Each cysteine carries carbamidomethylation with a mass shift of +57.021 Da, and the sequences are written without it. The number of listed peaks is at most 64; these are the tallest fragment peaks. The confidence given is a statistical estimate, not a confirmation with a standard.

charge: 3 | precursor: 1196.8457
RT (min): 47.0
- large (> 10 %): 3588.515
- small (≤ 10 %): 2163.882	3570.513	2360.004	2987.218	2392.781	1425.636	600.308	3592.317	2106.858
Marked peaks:
ion	m/z
y5	600.308
y19	2106.858
y20 +G	2163.882
y22 +PV	2360.004
y28	2987.218
b13	1425.636
prec	3588.515
First choice: CAIEKPGSCPEPVGPGLCVEKCSGDGSCPNNQK [possible, 60%]
Neutral mass: 3587.515 Da

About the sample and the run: Enzymatic digestion was performed using trypsin. The instrument was timsTOF Pro.